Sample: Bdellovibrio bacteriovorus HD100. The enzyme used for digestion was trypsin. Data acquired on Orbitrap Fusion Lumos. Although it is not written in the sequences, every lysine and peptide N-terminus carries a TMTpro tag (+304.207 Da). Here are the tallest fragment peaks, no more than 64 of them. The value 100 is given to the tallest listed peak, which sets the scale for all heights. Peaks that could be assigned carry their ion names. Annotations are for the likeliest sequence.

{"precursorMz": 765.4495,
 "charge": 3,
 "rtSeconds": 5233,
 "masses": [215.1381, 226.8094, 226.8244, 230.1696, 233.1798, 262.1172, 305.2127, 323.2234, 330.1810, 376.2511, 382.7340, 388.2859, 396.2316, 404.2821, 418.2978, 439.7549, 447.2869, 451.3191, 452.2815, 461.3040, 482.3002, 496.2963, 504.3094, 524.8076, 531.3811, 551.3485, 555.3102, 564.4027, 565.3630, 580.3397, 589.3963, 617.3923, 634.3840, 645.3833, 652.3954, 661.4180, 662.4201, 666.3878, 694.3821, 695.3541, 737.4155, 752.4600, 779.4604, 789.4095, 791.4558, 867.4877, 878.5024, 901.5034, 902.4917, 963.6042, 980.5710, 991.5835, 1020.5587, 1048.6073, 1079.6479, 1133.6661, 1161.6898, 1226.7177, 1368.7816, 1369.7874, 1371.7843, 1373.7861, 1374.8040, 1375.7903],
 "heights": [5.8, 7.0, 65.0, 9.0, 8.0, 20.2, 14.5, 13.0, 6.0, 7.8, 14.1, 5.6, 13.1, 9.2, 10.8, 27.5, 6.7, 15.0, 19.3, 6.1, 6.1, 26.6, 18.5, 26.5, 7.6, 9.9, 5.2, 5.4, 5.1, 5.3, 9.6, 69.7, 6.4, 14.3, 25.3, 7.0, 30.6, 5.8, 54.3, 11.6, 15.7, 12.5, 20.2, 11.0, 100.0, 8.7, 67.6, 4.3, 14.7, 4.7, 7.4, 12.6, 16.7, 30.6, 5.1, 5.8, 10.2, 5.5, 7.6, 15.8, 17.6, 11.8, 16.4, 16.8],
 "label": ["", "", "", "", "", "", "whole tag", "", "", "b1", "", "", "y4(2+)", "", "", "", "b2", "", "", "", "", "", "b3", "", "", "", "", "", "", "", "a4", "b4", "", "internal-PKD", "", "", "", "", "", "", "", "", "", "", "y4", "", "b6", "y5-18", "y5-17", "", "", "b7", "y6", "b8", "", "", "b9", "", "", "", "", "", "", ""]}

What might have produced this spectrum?
AAGIFNIGLITQPKDQ, very strong

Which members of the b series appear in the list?
b1, b2, b3, b4, b6, b7, b8 and b9.